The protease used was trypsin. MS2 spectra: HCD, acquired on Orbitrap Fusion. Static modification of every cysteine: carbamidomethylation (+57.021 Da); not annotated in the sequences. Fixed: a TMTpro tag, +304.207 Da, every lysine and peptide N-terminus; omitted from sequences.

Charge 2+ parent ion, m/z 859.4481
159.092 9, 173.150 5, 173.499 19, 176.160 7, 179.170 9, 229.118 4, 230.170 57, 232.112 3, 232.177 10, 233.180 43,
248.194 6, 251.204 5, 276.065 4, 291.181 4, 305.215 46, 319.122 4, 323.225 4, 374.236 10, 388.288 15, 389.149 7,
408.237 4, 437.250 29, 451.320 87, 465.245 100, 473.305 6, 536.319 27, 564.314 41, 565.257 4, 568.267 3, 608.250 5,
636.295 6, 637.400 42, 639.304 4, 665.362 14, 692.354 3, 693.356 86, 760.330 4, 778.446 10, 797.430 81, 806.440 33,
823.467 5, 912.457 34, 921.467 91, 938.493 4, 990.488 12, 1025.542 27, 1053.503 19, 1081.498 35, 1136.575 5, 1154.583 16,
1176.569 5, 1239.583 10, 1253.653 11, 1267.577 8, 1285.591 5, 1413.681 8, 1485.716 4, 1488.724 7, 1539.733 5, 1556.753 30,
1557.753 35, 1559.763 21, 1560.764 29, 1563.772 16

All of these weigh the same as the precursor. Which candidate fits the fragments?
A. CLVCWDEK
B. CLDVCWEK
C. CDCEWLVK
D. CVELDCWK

Answer: D (CVELDCWK). b and y ions matched to peaks: 4 for A, 6 for B, 4 for C and 14 for D.

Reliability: 99%
Labelled peaks: immonium W at 159.092, int. VE at 229.118, int. DC at 276.065, tag ion at 305.215, int. LDC at 389.149, a1 at 437.250, y1 at 451.320, b1 at 465.245, a2 at 536.319, b2 at 564.314, y2 at 637.400, a3 at 665.362, b3 at 693.356, a4 at 778.446, y3 at 797.430, b4 at 806.440, y4 at 912.457, b5 at 921.467, y5 at 1025.542, a6 at 1053.503, b6 at 1081.498, y6-18 at 1136.575, y6 at 1154.583, a7 at 1239.583, y7 at 1253.653, b7 at 1267.577